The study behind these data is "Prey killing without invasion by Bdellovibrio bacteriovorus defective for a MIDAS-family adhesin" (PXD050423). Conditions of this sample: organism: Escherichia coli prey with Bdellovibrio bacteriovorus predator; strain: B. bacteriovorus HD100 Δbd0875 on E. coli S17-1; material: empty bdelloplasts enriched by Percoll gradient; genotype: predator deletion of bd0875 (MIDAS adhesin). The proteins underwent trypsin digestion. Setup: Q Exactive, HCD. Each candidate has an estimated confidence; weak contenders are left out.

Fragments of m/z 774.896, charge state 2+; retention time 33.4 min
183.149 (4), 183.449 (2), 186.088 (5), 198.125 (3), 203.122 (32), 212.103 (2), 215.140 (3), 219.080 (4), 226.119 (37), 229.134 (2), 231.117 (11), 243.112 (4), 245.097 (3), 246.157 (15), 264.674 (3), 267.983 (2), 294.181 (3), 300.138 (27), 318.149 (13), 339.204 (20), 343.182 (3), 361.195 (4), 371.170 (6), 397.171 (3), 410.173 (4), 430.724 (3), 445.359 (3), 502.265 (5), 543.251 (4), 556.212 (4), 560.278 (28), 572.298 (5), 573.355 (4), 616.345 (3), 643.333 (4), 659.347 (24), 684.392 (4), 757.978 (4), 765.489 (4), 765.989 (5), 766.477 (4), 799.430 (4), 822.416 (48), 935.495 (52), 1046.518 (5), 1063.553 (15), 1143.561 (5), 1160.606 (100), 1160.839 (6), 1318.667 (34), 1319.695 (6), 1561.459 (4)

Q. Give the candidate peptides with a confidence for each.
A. {"VMSAPQLYVGQEAR": "very high"}

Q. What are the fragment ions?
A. 1160.606: y10, 935.495: y8, 822.416: y7, 226.119: int PQ, 1318.667: y12, 203.122: a2, 560.278: y5, 300.138: b3-H2O, 659.347: y6, 339.204: int PQL, 246.157: y2, 1063.553: y9, 318.149: b3, 231.117: b2, 371.170: b4-H2O, 572.298: y10-NH3^2, 186.088: int GQ, 502.265: int PQLY, 219.080: int MS, 543.251: y5-NH3, 198.125: int PQ-CO, 229.134: y2-NH3

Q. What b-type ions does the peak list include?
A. b2 and b3.